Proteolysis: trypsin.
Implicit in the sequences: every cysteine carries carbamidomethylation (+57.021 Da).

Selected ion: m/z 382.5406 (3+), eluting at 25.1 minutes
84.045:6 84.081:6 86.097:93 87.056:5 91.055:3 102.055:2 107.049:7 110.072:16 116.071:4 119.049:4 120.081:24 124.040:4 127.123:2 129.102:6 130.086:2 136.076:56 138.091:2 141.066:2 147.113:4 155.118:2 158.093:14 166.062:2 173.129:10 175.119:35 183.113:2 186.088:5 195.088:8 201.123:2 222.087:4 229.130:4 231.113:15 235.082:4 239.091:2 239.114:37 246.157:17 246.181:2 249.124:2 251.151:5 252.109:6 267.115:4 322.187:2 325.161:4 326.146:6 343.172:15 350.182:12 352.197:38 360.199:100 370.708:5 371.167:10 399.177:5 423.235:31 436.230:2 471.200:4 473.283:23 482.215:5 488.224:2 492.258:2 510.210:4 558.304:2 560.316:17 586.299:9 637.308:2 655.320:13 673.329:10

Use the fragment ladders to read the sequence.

The neutral mass of the precursor (m/z 382.5406, 3+) is 1144.600 Da.

The y-ion series, read from the C-terminus, with a start of 19.018 (water plus a proton):
y1 175.119: +156.101 = R
y2 246.157: +71.038 = A
y3 360.199: +114.042 = N
y4 473.283: +113.084 = L/I
y5 560.316: +87.033 = S
Mass difference, last y ion to MH+: 585.29 = a gap of unknown composition

Start at 1.007 (a proton) and follow the b series from the N-terminus:
b2 239.114: +238.107 = a mass that would fit H + T
b3 352.197: +113.083 = L/I
b4 423.235: +71.038 = A
b5 586.299: +163.064 = Y
b6 673.329: +87.030 = S

These steps get as far as [238.107]LAYSLNAR, leaving the gaps open. Each L may be isoleucine.

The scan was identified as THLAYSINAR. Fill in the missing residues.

238.107 = TH (calculated 238.107)
The whole peptide comes to 1144.599 Da, against 1144.600 measured.

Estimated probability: 0.99
Annotated peaks: 86.097 (immonium L/I), 87.056 (immonium N), 110.072 (immonium H), 136.076 (immonium Y), 158.093 (y1-NH3), 173.129 (int. SI-CO), 175.119 (y1), 183.113 (int. SI-H2O), 186.088 (int. NA), 201.123 (int. SI), 229.130 (y2-NH3), 239.114 (b2), 246.157 (y2), 251.151 (int. HL), 322.187 (int. HLA), 343.172 (y3-NH3), 352.197 (b3), 360.199 (y3), 423.235 (b4), 473.283 (y4), 558.304 (a5), 560.316 (y5), 586.299 (b5), 655.320 (b6-H2O), 673.329 (b6)